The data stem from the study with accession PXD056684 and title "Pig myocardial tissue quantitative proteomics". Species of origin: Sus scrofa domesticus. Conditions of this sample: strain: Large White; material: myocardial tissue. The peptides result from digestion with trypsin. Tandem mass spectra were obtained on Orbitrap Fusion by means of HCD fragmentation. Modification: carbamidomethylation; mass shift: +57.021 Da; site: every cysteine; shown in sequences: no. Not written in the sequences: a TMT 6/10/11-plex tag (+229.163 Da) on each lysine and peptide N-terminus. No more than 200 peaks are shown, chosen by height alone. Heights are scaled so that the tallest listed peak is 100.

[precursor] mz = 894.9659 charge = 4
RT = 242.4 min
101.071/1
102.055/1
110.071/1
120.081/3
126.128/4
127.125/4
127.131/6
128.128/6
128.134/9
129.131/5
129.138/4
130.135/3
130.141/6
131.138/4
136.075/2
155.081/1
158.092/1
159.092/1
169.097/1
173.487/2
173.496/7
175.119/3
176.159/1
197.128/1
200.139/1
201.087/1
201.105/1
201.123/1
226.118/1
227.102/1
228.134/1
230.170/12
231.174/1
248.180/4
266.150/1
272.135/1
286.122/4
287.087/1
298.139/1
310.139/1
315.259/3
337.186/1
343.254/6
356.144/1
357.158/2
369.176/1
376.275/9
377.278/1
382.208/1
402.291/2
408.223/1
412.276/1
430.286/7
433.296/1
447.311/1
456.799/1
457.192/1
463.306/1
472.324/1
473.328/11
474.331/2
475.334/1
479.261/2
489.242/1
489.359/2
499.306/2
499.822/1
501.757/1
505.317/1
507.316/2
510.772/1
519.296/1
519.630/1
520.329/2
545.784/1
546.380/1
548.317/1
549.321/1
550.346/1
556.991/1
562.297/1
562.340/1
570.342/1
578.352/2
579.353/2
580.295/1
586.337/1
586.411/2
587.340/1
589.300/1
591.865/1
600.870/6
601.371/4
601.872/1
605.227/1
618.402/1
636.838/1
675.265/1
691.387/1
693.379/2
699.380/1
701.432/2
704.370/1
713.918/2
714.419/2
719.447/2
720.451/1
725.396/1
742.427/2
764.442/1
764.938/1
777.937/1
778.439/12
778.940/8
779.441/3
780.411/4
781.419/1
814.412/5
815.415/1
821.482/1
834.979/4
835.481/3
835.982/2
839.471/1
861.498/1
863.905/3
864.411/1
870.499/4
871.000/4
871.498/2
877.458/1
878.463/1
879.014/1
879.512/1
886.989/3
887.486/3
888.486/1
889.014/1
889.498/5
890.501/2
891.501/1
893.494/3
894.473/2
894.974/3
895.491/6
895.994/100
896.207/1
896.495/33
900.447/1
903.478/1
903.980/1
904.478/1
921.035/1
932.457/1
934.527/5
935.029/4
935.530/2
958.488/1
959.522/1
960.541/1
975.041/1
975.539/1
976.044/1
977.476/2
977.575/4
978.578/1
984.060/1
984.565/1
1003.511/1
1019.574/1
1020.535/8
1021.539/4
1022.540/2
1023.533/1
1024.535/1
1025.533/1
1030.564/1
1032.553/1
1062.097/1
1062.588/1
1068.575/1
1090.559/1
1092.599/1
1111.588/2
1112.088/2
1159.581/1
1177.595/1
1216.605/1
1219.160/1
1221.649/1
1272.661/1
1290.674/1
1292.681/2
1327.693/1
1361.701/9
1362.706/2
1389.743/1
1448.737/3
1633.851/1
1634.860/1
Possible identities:
1. IQDVGFMPMGAVAPGAPPAAAAPEAAEEDLPK - 0.90
Molecular formula: C154[13C]8H256N36[15N]2O48S2; Calculated monoisotopic mass: 3575.8410 Da; Precursor error: -1.8 ppm; Matched intensity: 28%; Bond coverage: 13 of 31; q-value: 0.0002; Order not fixed by the main ion series: Q2-D3, V4-G5, P8-A16, P17-A22, P23-A25
Interpreted peaks: 230.170 [intact tag], 473.328 [y2], 376.275 [y1], 128.134 [tag reporter], 1020.535 [b7], 130.141 [tag reporter], 127.131 [tag reporter], 128.128 [tag reporter], 343.254 [b1], 129.131 [tag reporter], 889.498 [b6], 131.138 [tag reporter], 1021.539 [b7 iso1], 127.125 [tag reporter], 129.138 [tag reporter], 126.128 [tag reporter], 286.122 [internal-PMG], 130.135 [tag reporter], 120.081 [imm(F)], 315.259 [a1], 479.261 [internal-PPAAAA], 474.331 [y2 iso1], 1022.540 [b7 iso2], 742.427 [b5], 890.501 [b6 iso1], 586.411 [y3], 357.158 [internal-PMGA], 701.432 [y4], 337.186 [internal-APPA], 298.139 [internal-APE], 408.223 [internal-PPAAA], 586.337 [b3], 903.478 [y16++], 377.278 [y1 iso1], 266.150 [internal-APP], 226.118 [internal-APG], 102.055 [imm(E)], 725.396 [b5-NH3], 1327.693 [y10], 904.478 [y16++ iso2], 959.522 [y6], 903.980 [y16++ iso1], 228.134 [internal-GAV], 1030.564 [y7], 1003.511 [b7-NH3], 861.498 [a6], 475.334 [y2 iso2], 101.071 [imm(Q)], 369.176 [internal-AAPE], 231.174 [intact tag iso1], 587.340 [b3 iso1], 891.501 [b6 iso2], 382.208 [internal-PAAAA]